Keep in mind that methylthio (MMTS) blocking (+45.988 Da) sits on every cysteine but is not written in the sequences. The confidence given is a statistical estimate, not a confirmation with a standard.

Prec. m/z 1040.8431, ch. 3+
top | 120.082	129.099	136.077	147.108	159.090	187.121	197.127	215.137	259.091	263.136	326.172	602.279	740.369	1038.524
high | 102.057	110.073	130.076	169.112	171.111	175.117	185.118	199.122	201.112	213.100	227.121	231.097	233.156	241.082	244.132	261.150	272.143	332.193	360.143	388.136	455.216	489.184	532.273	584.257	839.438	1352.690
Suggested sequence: LTEEEIAFISESAANYSNLAQVHAAENAK
Match confidence: probable, 90%
Also possible: none
Modifications: none | Precursor mass error: +0.9 ppm | Intensity explained: 51% | Backbone bonds with an ion: 7 of 28 | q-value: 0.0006 | Residues the ladder does not order: L1-T2, E3-Y16, S17-L19, A20-Q21, H23-A24, A25-E26, N27-K29
Matched peaks: 332.193 (y3 +NAK); 532.273 (y5 +AE); 740.369 (y7 +HA); 839.438 (y8 +V); 1038.524 (y10 +AQ); 1352.690 (y13 +SNL); 215.137 (b2 +LT); 197.127 (b2-H2O); 326.172 (b3-H2O); 455.216 (b4-H2O); 584.257 (b5-H2O); 231.097 (TE internal); 241.082 (EE-H2O internal); 259.091 (EE internal); 360.143 (TEE internal); 388.136 (EEE internal); 489.184 (TEEE internal); 110.073 (immonium H); 120.082 (immonium F); 136.077 (immonium Y)

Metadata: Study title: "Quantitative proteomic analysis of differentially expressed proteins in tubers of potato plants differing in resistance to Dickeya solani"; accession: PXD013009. The sample material stems from Solanum tuberosum. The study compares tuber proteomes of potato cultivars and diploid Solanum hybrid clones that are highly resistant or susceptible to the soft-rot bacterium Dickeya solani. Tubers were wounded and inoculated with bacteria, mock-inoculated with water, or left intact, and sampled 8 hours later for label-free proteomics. Experimental condition: material: tuber tissue. Protein cleavage by trypsin. Acquired on Q Exactive.